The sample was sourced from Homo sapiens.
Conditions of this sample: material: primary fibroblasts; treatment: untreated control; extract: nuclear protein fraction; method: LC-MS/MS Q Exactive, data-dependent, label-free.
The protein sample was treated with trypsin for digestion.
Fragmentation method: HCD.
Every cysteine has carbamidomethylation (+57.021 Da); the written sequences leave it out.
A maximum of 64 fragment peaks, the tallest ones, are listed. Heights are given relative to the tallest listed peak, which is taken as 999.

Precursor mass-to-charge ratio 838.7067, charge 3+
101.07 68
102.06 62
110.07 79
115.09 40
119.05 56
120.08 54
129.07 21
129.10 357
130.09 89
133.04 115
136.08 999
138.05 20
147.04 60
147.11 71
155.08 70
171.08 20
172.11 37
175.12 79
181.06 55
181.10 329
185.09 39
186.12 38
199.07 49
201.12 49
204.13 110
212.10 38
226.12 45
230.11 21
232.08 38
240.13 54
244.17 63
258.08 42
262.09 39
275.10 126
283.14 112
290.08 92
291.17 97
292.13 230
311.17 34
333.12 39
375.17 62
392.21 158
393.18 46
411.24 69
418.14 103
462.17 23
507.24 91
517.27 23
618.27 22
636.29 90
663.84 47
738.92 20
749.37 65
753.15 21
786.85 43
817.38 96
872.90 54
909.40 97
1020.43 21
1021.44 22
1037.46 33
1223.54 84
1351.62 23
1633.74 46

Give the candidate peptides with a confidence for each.
YQTACEQPGQKWQCIEDTSGK
ID confidence: very strong

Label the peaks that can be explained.
147.11 y1; 204.13 y2; 291.17 y3; 392.21 y4; 507.24 y5; 636.29 y6; 749.37 y7; 909.40 y8; 1037.46 y9; 1223.54 y10; 817.38 y14++; 292.13 b2; 393.18 b3; 129.10 y1-H2O; 130.09 y1-NH3; 186.12 y2-H2O; 618.27 y6-H2O; 1020.43 y9-NH3; 872.90 y15-NH3++; 275.10 b2-NH3; 375.17 b3-H2O; 155.08 int PG; 212.10 int QT-H2O; 226.12 int QP; 230.11 int QT; 232.08 int AC; 262.09 int CE-CO; 283.14 int QPG; 290.08 int CE; 333.12 int TAC; 411.24 int PGQK; 418.14 int CEQ; 462.17 int TACE; 101.07 imm Q; 102.06 imm E; 133.04 imm C(cam); 136.08 imm Y

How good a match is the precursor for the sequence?
Calculated m/z: 838.7057; error: +1.3 ppm.

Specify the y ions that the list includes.
y1, y2, y3, y4, y5, y6, y7, y8, y9, y10 and y14.

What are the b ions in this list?
b2 and b3.

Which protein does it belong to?
Extracellular sulfatase Sulf-1 (SULF1, Q8IWU6), residues 450 to 470.